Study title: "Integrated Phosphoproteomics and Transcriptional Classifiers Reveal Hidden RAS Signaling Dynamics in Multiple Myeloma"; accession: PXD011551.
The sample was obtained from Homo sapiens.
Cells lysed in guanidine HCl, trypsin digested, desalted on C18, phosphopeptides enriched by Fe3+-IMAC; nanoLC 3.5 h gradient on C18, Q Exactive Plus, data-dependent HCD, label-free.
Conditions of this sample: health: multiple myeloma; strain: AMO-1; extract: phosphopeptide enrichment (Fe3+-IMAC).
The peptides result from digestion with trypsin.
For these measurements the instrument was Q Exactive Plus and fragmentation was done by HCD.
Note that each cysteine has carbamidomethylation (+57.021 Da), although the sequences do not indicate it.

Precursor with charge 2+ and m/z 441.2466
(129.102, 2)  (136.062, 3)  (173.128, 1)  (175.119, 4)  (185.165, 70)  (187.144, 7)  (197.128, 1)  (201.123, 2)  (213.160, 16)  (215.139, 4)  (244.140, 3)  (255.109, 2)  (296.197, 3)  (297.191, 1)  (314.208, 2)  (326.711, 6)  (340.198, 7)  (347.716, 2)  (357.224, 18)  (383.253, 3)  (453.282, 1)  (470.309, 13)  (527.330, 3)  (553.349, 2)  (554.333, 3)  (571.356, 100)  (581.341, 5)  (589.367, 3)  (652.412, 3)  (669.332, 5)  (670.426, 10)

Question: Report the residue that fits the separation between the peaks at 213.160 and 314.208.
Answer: The step is 101.048; threonine (T) has residue mass 101.048 and matches it.

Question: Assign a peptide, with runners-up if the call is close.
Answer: LVTLLS[+79.9663]R (confidence 85%); alternatively LVTLIS[+79.9663]R (confidence 10%)
Mass alone cannot separate the I and L versions.

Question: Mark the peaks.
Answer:
175.119  y1
669.332  y5
213.160  b2
314.208  b3
244.140  y2-H3PO4
357.224  y3-H3PO4
470.309  y4-H3PO4
571.356  y5-H3PO4
670.426  y6-H3PO4
296.197  b3-H2O
185.165  a2
173.128  int. VT-CO
187.144  int. TL-CO
197.128  int. TL-H2O
201.123  int. VT
215.139  int. TL

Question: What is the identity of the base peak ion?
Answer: Identity of m/z 571.356: y5-H3PO4 - the last 5 residues (TLLSR), charge 1+ after loss of phosphoric acid.

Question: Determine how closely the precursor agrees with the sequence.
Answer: The mass error is +0.4 ppm, as the calculated m/z is 441.2464.

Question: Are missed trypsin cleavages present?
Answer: None were missed.